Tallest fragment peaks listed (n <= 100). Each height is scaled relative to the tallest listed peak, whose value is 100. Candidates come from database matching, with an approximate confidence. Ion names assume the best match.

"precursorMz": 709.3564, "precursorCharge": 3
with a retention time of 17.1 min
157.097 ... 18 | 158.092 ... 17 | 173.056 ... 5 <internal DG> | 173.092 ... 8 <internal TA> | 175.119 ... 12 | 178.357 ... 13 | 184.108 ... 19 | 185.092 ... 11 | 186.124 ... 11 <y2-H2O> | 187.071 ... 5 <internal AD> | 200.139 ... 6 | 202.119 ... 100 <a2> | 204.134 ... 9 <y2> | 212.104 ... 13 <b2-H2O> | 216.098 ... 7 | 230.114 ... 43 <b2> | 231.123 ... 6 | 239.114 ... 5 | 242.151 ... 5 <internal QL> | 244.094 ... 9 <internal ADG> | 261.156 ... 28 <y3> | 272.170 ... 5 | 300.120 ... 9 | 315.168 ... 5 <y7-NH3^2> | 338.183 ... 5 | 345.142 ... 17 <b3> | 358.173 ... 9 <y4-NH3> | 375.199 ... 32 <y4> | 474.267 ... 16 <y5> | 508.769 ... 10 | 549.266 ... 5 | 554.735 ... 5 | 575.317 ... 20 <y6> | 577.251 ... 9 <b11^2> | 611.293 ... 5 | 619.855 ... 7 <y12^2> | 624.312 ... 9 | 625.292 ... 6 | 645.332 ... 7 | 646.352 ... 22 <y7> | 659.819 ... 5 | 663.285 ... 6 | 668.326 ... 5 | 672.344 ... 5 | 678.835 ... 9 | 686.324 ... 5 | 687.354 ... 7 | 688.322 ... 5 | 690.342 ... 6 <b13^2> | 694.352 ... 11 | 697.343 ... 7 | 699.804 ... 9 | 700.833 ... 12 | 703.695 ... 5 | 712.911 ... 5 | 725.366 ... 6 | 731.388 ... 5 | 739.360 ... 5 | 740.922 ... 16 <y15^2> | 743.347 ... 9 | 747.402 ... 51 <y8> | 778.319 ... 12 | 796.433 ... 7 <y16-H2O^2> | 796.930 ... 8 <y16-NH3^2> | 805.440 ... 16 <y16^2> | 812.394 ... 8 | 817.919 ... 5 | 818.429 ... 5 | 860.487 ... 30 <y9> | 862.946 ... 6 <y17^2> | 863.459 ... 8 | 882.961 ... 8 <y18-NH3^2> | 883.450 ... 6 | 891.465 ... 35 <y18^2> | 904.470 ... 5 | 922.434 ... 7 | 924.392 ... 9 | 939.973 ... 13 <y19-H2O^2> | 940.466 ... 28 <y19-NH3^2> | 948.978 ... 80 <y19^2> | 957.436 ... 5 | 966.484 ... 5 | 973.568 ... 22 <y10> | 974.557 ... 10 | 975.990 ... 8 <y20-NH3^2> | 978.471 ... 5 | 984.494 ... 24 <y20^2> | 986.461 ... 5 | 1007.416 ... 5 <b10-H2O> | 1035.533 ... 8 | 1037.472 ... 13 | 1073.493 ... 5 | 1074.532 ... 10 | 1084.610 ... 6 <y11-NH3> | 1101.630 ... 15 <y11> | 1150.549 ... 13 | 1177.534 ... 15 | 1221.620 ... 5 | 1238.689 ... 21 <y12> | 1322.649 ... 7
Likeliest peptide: [Carbamidomethyl]-TADGDEGGKHQLITATVNGGK (70%)

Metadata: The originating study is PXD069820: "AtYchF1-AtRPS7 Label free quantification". The sample was sourced from Arabidopsis thaliana. Sample details: material: whole seedlings; time: 11 days old. Enzyme used for proteolysis: trypsin. Fragmentation by HCD; spectra measured on Orbitrap Fusion Lumos.